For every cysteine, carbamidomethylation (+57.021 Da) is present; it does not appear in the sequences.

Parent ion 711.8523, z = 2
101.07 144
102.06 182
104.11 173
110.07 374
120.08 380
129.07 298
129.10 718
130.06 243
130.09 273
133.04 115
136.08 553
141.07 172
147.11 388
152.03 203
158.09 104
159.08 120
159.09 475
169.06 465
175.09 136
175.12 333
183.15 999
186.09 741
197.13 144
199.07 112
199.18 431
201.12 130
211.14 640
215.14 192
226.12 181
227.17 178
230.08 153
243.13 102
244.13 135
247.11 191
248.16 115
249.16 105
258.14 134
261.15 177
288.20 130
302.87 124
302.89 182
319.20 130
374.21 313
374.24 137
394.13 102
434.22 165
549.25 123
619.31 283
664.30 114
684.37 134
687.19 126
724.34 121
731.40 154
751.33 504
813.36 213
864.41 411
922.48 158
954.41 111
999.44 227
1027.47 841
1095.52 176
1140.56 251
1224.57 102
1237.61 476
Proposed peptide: none found
Measured neutral mass: 1421.690 Da

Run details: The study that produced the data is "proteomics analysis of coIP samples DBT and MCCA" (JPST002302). The material is from Mus musculus. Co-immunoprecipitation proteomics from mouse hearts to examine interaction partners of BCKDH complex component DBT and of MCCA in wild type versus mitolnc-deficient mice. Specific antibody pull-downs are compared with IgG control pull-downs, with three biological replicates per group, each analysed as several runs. Sample conditions: genotype: wild type; treatment: anti-MCCA antibody pull-down. The enzyme used for digestion was trypsin. The measurements used Q Exactive as the mass spectrometer and HCD for fragmentation.